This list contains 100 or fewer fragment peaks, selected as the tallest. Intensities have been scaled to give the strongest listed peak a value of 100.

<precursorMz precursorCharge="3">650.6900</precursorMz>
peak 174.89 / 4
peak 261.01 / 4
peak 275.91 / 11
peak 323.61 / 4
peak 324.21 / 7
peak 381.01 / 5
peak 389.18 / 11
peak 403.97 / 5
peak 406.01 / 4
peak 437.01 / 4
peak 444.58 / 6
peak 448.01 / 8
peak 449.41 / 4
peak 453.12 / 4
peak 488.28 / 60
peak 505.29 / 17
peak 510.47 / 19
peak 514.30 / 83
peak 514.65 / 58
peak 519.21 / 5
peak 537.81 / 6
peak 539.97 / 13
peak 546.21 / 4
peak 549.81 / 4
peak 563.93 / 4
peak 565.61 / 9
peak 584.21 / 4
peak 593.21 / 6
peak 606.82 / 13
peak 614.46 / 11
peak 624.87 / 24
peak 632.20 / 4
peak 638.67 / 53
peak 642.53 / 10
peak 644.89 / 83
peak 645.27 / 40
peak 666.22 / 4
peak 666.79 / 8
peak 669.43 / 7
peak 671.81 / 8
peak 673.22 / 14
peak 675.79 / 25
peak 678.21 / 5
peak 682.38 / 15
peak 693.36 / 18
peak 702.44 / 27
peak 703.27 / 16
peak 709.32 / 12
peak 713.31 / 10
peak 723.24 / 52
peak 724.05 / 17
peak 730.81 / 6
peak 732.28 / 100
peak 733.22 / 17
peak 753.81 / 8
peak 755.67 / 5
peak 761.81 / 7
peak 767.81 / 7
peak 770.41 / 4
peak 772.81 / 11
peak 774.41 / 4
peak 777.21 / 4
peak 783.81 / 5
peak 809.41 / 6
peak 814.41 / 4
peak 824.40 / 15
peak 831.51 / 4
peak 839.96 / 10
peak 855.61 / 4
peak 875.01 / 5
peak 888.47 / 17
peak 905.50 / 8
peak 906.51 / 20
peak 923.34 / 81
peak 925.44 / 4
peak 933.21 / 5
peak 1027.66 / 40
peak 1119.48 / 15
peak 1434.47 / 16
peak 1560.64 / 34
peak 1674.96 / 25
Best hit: TQHTLQDVPVETIVITR
Match confidence: very high
Runners-up: none in contention
Modified residues: none
Explained intensity: 51%
Precursor neutral mass: 1949.048 Da
Explained peaks: 389.18 [y3], 488.28 [y4], 505.29 [y9-18(2+)], 514.30 [y9(2+)], 563.93 [y10(2+)], 624.87 [b11(2+)], 644.89 [prec-18(3+)], 666.79 [b12-17(2+) or b12-18(2+)], 675.79 [b12(2+)], 702.44 [y6], 703.27 [y6 13C], 709.32 [b6], 732.28 [b13(2+)], 772.81 [b14-18(2+) or b14-17(2+)], 814.41 [y7-17], 824.40 [b7], 831.51 [y7], 888.47 [b16(2+)], 905.50 [b8-18], 923.34 [b8], 1027.66 [y9], 1119.48 [b10], 1674.96 [b15]

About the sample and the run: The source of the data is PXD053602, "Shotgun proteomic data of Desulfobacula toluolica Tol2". This one is from Desulfobacula toluolica Tol2. Proteins were digested with trypsin. The instrument used was Bruker Daltonics amaZon series. MS2 resolution: low (0.5 m/z tolerance).